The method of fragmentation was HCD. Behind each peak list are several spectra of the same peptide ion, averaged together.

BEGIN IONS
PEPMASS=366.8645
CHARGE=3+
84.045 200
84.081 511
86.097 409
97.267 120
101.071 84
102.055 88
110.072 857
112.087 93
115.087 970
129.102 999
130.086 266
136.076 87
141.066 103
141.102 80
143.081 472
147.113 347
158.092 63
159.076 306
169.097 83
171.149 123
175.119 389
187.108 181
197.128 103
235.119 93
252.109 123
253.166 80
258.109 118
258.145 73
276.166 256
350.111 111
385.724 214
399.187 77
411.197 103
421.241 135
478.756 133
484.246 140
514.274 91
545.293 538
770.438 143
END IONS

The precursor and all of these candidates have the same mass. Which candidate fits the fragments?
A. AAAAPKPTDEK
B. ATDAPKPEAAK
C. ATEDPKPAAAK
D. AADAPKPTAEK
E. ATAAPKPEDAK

Result: D, AADAPKPTAEK. Tally of matched b and y ions: 5 for A, 3 for B, 2 for C, 9 for D and 2 for E.

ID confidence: 0.99
Fragment assignments:
- immonium E-H2O, 84.045
- immonium K-NH3, 84.081
- immonium E, 102.055
- a_2, 115.087
- y_1-H2O, 129.102
- y_1-NH3, 130.086
- int AP-CO, 141.102
- b_2, 143.081
- y_1, 147.113
- int AP, 169.097
- b_3, 258.109
- y_2-H2O, 258.145
- y_7++, 385.724
- int PTAE, 399.187
- y_8++, 421.241
- y_9++, 478.756
- y_10++, 514.274
- y_5, 545.293
- y_7, 770.438